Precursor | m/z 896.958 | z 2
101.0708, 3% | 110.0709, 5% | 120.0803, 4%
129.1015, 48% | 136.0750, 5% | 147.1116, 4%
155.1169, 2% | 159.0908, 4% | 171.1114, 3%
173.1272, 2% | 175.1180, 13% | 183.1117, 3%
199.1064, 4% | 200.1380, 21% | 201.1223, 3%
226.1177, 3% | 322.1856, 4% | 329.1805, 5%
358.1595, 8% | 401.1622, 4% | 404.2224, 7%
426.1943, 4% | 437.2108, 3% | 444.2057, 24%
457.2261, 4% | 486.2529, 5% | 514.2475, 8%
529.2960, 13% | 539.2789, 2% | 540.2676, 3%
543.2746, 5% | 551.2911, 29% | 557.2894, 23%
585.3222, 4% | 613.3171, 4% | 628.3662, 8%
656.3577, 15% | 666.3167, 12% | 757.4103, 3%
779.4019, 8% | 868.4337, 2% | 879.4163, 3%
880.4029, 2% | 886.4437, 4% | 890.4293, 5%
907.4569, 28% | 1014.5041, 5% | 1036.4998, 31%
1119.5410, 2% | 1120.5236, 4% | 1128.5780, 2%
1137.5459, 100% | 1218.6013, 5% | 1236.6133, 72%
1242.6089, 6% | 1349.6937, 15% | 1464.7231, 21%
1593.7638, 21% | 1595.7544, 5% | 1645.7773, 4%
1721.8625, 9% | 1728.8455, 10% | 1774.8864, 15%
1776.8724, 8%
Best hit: AKEDIVTEQIDFSAAR, 0.99
Elemental formula: C77H125N21O28
Calculated monoisotopic mass: 1791.9003 Da
Protein match: PALM2-AKAP2 fusion protein (PALM2AKAP2, Q9Y2D5)
Taxon: Homo sapiens
Measured neutral mass: 1791.901 Da
Stretches of unproven order: S13-A15
Annotation:
| m/z | ion |
|---|---|
| 101.0708 | Q immonium |
| 120.0803 | F immonium |
| 173.1272 | int. VT-CO |
| 175.1180 | y1 |
| 183.1117 | b2-NH3 |
| 200.1380 | b2 |
| 201.1223 | int. VT |
| 329.1805 | b3 |
| 358.1595 | int. EDI |
| 404.2224 | y4 |
| 426.1943 | b4-H2O |
| 444.2057 | b4 |
| 457.2261 | int. EDIV |
| 486.2529 | int. KEDI |
| 529.2960 | a5 |
| 539.2789 | b5-H2O |
| 540.2676 | b5-NH3 |
| 551.2911 | y5 |
| 557.2894 | b5 |
| 628.3662 | a6 |
| 656.3577 | b6 |
| 666.3167 | y6 |
| 757.4103 | b7 |
| 779.4019 | y7 |
| 868.4337 | b8-H2O |
| 886.4437 | b8 |
| 890.4293 | y8-NH3 |
| 907.4569 | y8 |
| 1014.5041 | b9 |
| 1036.4998 | y9 |
| 1119.5410 | y10-H2O |
| 1120.5236 | y10-NH3 |
| 1137.5459 | y10 |
| 1218.6013 | y11-H2O |
| 1236.6133 | y11 |
| 1242.6089 | b11 |
| 1349.6937 | y12 |
| 1464.7231 | y13 |
| 1593.7638 | y14 |
| 1721.8625 | y15 |

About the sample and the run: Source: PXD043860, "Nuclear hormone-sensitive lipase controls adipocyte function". Biological source: Homo sapiens. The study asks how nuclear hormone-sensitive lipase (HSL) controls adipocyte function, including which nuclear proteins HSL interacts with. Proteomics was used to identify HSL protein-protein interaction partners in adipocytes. Peptides were produced with trypsin as the protease. Acquired on Q Exactive. Note that fragments of known charge are reported as if singly charged.